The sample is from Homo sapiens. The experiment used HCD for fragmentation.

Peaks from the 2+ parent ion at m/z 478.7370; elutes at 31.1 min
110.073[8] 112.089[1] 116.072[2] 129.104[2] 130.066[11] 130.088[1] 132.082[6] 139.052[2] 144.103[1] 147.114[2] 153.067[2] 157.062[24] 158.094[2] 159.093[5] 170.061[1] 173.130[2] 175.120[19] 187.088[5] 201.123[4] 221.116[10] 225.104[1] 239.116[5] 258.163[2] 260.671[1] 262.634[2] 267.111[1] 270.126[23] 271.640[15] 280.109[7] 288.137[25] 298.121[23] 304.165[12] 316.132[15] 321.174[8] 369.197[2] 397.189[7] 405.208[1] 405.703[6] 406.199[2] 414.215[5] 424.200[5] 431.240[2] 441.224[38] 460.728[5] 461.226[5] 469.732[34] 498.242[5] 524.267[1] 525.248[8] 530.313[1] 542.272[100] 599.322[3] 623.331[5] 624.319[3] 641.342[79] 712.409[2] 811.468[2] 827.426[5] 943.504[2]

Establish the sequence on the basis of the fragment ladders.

The precursor is at m/z 478.7370, its charge is 2+, and its neutral mass is 955.459 Da.

y series, read from the C-terminus, starting from water plus a proton (19.018):
y1 175.120: +156.102 = R
y2 304.165: +129.045 = E
y3 441.224: +137.059 = H
y4 542.272: +101.048 = T
y5 641.342: +99.070 = V
y6 827.426: +186.084 = W
From the last y ion to the whole peptide (MH+): 129.04 = E

It matches EWVTHER, which is 955.451 Da by calculation.

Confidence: 99%
Explained peaks:
175.120 y(1)
304.165 y(2)
441.224 y(3)
542.272 y(4)
271.640 y(4)²⁺
641.342 y(5)
321.174 y(5)²⁺
827.426 y(6)
414.215 y(6)²⁺
316.132 b(2)
158.094 y(1)-NH3
424.200 y(3)-NH3
524.267 y(4)-H2O
525.248 y(4)-NH3
262.634 y(4)-H2O²⁺
623.331 y(5)-H2O
624.319 y(5)-NH3
405.208 y(6)-H2O²⁺
405.703 y(6)-NH3²⁺
298.121 b(2)-H2O
397.189 b(3)-H2O
498.242 b(4)-H2O
288.137 a(2)
469.732 prec-H2O²⁺
173.130 int VT-CO
201.123 int VT
239.116 int TH
267.111 int HE
110.073 imm(H)
112.089 imm(R-NH3)
159.093 imm(W)